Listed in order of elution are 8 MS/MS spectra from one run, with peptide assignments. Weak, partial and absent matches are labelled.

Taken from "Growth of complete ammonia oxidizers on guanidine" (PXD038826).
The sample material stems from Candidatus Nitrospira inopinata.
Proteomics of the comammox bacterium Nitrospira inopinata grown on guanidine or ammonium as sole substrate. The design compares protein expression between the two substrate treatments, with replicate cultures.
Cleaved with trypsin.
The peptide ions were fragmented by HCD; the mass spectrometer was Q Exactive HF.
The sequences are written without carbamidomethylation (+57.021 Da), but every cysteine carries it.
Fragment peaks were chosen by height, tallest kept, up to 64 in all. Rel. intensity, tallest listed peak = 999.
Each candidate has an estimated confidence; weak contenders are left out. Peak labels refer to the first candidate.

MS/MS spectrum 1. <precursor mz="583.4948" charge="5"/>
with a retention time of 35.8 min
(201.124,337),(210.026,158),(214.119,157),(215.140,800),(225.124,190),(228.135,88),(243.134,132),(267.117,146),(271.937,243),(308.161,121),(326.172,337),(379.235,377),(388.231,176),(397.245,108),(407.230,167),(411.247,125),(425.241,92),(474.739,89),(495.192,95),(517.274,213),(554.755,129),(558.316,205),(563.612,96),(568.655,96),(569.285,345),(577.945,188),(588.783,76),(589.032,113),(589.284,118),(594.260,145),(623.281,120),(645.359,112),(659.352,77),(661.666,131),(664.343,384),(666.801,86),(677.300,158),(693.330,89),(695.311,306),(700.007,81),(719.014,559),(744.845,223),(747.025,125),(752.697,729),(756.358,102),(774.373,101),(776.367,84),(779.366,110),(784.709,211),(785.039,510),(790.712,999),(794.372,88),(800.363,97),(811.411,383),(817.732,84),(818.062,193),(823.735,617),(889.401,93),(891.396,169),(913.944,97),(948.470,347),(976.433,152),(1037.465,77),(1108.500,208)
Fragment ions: 201.124 (internal TV); 214.119 (internal VN); 215.140 (a2); 225.124 (b2-H2O); 228.135 (internal QV); 243.134 (b2); 326.172 (b3-H2O); 388.231 (y3); 425.241 (b4-H2O); 474.739 (y7^2+); 517.274 (y4); 554.755 (y8^2+); 623.281 (y9^2+); 661.666 (y16^3+); 664.343 (y5); 666.801 (y10^2+); 695.311 (y11^2+); 700.007 (y17^3+); 719.014 (y18^3+); 744.845 (y12^2+); 752.697 (y19^3+); 790.712 (y20^3+); 800.363 (y13-NH3^2+); 811.411 (y6); 823.735 (y21^3+); 913.944 (y15^2+); 948.470 (y7); 1108.500 (y8)
Match: ELTVVNTGDRPIQVGSHCHFFEVNR with an M+2 precursor
Est. probability: 0.99

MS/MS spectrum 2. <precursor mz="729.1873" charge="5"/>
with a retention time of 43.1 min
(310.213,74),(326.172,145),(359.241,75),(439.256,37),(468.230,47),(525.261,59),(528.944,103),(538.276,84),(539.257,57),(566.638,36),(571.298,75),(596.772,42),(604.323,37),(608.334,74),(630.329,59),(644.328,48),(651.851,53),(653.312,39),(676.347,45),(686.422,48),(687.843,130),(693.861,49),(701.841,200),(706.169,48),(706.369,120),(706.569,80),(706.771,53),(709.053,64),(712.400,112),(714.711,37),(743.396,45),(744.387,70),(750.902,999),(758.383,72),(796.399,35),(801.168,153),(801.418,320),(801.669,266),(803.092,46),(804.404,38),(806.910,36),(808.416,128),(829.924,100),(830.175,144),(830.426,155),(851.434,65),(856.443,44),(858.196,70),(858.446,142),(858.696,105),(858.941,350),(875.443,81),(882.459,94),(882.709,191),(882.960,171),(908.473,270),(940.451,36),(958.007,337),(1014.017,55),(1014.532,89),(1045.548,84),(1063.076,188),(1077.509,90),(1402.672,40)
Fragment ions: 310.213 (internal PIV); 326.172 (internal PID); 359.241 (y3); 439.256 (b4); 538.276 (b16^3+); 608.334 (y11^2+); 651.851 (y12^2+); 693.861 (y13-NH3^2+); 706.169 (y34^5+); 706.369 (y34^5+ M+1); 706.569 (y34^5+ M+2); 706.771 (y34^5+ M+3); 709.053 (y20^3+); 750.902 (y14^2+); 758.383 (b15^2+); 806.910 (b16^2+); 808.416 (y15^2+); 858.941 (y16^2+); 908.473 (y17^2+); 958.007 (y18^2+); 1063.076 (y20^2+)
Match: IPIDPAIREGGDSGHPIVVTDPTSPQAAAFRDIAR with an M+2 precursor
Est. probability: 0.90

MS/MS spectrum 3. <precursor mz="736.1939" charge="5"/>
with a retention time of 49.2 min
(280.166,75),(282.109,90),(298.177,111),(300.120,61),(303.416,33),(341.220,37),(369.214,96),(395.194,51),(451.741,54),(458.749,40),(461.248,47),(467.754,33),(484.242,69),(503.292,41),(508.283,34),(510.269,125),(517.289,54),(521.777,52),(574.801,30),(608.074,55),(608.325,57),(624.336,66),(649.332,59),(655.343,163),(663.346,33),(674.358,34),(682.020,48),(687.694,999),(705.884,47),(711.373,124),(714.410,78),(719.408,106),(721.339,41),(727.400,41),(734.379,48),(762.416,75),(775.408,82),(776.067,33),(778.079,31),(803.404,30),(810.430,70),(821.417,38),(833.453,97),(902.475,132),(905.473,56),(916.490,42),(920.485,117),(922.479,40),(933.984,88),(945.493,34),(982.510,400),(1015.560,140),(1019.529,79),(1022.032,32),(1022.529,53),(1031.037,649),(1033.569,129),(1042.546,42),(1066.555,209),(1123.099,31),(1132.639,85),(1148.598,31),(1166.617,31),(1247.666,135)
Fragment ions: 280.166 (internal PSI-H2O); 282.109 (internal DPS-H2O); 298.177 (internal PSI); 300.120 (internal DPS); 369.214 (internal PSIA); 451.741 (b9-H2O^2+); 461.248 (y4); 508.283 (b10-H2O^2+); 510.269 (y9^2+); 517.289 (b10^2+); 624.336 (b12^2+); 649.332 (b6); 655.343 (y18^3+); 663.346 (internal PSVHEL); 674.358 (y6); 687.694 (y19^3+); 711.373 (y20^3+); 762.416 (b7); 775.408 (y7); 778.079 (y22^3+); 810.430 (y23^3+); 833.453 (b8); 902.475 (b9-H2O); 920.485 (b9); 922.479 (y8); 1015.560 (b10-H2O); 1019.529 (y9); 1022.032 (y19-H2O^2+); 1022.529 (y19-NH3^2+); 1031.037 (y19^2+); 1033.569 (b10); 1066.555 (y20^2+); 1123.099 (y21^2+); 1132.639 (b11); 1166.617 (y22^2+); 1247.666 (b12)
Match: VPSVHELASLVDPSIAPPGPTLREGHPFTNVQSAR with an M+1 precursor
Est. probability: 0.99

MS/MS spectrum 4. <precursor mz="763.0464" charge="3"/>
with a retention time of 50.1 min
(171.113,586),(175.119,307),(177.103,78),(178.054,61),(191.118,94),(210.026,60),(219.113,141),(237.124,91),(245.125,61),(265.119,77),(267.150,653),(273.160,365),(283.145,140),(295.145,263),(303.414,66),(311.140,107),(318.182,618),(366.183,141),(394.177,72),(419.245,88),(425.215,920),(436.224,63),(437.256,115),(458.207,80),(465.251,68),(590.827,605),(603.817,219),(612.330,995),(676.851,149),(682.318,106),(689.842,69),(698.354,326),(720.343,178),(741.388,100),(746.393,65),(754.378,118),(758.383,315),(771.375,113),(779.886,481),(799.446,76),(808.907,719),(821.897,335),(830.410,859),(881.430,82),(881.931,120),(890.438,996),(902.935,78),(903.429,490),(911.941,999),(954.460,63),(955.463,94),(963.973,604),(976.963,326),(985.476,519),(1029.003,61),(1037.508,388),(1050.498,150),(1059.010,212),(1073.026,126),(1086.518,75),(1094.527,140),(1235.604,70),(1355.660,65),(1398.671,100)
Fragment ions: 171.113 (b2); 175.119 (y1); 191.118 (internal AF-CO); 219.113 (internal AF); 237.124 (internal YT-CO); 245.125 (y2-NH3); 265.119 (internal YT); 267.150 (internal FF-CO); 283.145 (internal FY-CO); 295.145 (internal FF); 311.140 (internal FY); 318.182 (b3); 366.183 (internal AFF); 425.215 (y3); 437.256 (a4); 458.207 (internal FFY); 465.251 (b4); 603.817 (y10-NH3^2+); 612.330 (y10^2+); 682.318 (y6); 689.842 (y12-NH3^2+); 698.354 (y12^2+); 771.375 (y13-NH3^2+); 779.886 (y13^2+); 821.897 (y14-NH3^2+); 830.410 (y14^2+); 902.935 (y15-H2O^2+); 903.429 (y15-NH3^2+); 911.941 (y15^2+); 954.460 (y8); 976.963 (y16-NH3^2+); 985.476 (y16^2+); 1050.498 (y17-NH3^2+); 1059.010 (y17^2+); 1094.527 (y18^2+)
Match: VAFFYTYGDLRTK[Carbamyl]AADYSR
Est. probability: 0.75

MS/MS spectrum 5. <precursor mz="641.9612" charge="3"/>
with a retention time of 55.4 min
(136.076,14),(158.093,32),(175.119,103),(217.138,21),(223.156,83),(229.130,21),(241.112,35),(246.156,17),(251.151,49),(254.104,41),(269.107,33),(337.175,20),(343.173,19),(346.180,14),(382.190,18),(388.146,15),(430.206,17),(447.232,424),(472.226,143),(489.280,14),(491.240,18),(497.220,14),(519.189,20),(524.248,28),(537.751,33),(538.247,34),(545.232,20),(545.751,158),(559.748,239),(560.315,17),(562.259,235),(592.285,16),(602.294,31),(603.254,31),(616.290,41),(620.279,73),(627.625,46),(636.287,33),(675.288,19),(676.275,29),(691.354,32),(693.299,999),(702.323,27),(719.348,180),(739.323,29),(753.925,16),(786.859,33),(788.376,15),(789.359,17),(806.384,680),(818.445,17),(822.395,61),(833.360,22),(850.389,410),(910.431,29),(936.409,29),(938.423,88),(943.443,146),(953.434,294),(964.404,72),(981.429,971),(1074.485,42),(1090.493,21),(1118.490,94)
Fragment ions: 158.093 (y1-NH3); 175.119 (y1); 223.156 (internal HI-CO); 229.130 (y2-NH3); 241.112 (internal MH-CO); 246.156 (y2); 251.151 (internal HI); 269.107 (internal MH); 343.173 (y3-NH3); 382.190 (internal MHI); 388.146 (internal DSNA); 430.206 (y4-NH3); 447.232 (y4); 472.226 (y8^2+); 491.240 (b4); 497.220 (internal HIMD); 545.232 (y5-NH3); 559.748 (b9^2+); 562.259 (y5); 592.285 (a5); 616.290 (b10^2+); 620.279 (b5); 636.287 (p-NH3^3+); 675.288 (y6-H2O); 676.275 (y6-NH3); 691.354 (a6); 693.299 (y6); 702.323 (b6-NH3); 719.348 (b6); 739.323 (b12^2+); 786.859 (y13-NH3^2+); 788.376 (y7-H2O); 789.359 (y7-NH3); 806.384 (y7); 822.395 (a7); 833.360 (b7-NH3); 850.389 (b7); 943.443 (y8); 953.434 (a8); 964.404 (b8-NH3); 981.429 (b8); 1074.485 (y9); 1090.493 (a9); 1118.490 (b9)
Match: [Carbamyl]-GSFREVMMHIMDSNAR
Est. probability: 0.90

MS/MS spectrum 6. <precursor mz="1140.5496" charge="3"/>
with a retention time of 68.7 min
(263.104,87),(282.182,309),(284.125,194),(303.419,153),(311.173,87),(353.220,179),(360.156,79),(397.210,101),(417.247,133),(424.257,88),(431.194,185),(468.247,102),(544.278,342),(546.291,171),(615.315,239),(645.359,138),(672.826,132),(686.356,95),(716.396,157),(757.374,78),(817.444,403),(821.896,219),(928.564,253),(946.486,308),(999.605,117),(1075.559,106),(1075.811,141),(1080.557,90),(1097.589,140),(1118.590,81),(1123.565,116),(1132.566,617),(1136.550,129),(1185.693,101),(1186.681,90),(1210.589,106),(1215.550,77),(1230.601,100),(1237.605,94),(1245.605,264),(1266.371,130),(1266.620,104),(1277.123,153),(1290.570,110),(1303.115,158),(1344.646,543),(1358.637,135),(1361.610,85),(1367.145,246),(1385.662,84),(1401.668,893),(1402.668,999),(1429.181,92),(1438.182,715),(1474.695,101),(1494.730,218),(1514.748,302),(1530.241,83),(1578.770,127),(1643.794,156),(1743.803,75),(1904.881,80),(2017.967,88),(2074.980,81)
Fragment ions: 263.104 (b2); 282.182 (internal PAL); 284.125 (internal DPA); 353.220 (internal PALA); 360.156 (b3); 397.210 (internal DPAL); 417.247 (y3); 424.257 (internal PALAA); 431.194 (b4); 544.278 (b5); 546.291 (y4); 615.315 (b6); 645.359 (y5); 672.826 (y11^2+); 686.356 (b7); 716.396 (y6); 817.444 (y7); 946.486 (y8); 1132.566 (y9); 1136.550 (y19^2+); 1245.605 (y21^2+); 1303.115 (y22^2+); 1344.646 (y11); 1358.637 (y23-NH3^2+); 1367.145 (y23^2+); 1401.668 (y12); 1402.668 (y24^2+); 1429.181 (y25-H2O^2+); 1438.182 (y25^2+); 1494.730 (y26^2+); 1514.748 (y13); 1530.241 (y27^2+); 1578.770 (y28^2+); 1643.794 (y14); 1904.881 (b17); 2017.967 (b18); 2074.980 (b19)
Match: FDPALAAQDAFRESQQELGPDWETAVELER with an M+1 precursor
Est. probability: 0.99

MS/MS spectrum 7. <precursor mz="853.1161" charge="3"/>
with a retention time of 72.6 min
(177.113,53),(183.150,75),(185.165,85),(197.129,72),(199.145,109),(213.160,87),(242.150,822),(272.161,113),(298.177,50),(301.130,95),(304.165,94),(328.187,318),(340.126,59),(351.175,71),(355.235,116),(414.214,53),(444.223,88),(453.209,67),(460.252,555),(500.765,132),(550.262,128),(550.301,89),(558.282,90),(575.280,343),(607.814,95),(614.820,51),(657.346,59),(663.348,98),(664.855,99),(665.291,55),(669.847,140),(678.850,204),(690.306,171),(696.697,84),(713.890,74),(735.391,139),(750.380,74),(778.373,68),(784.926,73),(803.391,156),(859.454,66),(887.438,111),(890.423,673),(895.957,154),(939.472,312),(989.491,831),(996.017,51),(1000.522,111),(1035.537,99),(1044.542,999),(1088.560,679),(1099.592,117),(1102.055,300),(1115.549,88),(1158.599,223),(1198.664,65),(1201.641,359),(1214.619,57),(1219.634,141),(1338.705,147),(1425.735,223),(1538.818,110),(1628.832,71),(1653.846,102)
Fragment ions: 185.165 (internal VL-CO); 199.145 (internal VV); 213.160 (internal VL); 242.150 (b2); 298.177 (internal PIS); 304.165 (y2); 328.187 (internal VLD); 340.126 (internal SHD); 355.235 (b3); 453.209 (internal ISHD); 460.252 (y4); 550.262 (internal PISHD); 575.280 (y5); 663.348 (internal PISHDI); 678.850 (b12^2+); 690.306 (y6); 735.391 (b13^2+); 784.926 (b14^2+); 803.391 (y7); 887.438 (y16-NH3^2+); 890.423 (y8); 895.957 (y16^2+); 939.472 (y17^2+); 989.491 (y9); 996.017 (y18^2+); 1035.537 (y19-H2O^2+); 1044.542 (y19^2+); 1088.560 (y10); 1102.055 (y20^2+); 1158.599 (y21^2+); 1201.641 (y11); 1219.634 (b11); 1338.705 (y12); 1425.735 (y13); 1538.818 (y14); 1653.846 (y15)
Match: [Carbamyl]-VVLDPISHDISHLVVSLDDGVER
Est. probability: 0.70

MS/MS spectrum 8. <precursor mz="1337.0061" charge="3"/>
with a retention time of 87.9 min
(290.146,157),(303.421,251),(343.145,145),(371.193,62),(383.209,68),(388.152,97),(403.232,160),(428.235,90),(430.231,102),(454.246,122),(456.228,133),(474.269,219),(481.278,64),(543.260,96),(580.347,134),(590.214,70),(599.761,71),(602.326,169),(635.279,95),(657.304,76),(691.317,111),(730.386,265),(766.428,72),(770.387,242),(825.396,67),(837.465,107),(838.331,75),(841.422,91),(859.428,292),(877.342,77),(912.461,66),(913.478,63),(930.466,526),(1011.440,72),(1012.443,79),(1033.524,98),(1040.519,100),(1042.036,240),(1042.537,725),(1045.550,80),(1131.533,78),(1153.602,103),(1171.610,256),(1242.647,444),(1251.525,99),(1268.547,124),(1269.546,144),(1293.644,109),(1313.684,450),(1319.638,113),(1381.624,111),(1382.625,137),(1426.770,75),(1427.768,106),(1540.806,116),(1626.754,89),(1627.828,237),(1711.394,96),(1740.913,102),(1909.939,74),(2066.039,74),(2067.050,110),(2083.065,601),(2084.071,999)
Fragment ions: 290.146 (y2); 343.145 (internal PGGM); 371.193 (internal DAAI); 388.152 (b3-NH3); 403.232 (y3); 430.231 (internal LTSQ); 456.228 (internal PGGML); 474.269 (y4); 543.260 (internal PGGMLS); 590.214 (b5-NH3); 602.326 (y5); 730.386 (y6); 838.331 (b7-NH3); 841.422 (y7-H2O); 859.428 (y7); 912.461 (y8-H2O); 930.466 (y8); 1011.440 (b9); 1012.443 (b9 M+1); 1033.524 (y20-NH3^2+); 1042.036 (y20^2+); 1042.537 (y20^2+ M+1); 1153.602 (y10-H2O); 1171.610 (y10); 1242.647 (y11); 1251.525 (b12-NH3); 1268.547 (b12); 1269.546 (b12 M+1); 1313.684 (y12); 1381.624 (b13); 1382.625 (b13 M+1); 1426.770 (y13); 1427.768 (y13 M+1); 1540.806 (y14); 1740.913 (y16); 2066.039 (y20-NH3); 2067.050 (y20-NH3 M+1); 2083.065 (y20); 2084.071 (y20 M+1)
Match: QFESDFTGVDAAILTSQIPGGMLSNLAAQLAEQQALDR with an M+3 precursor
Est. probability: 0.85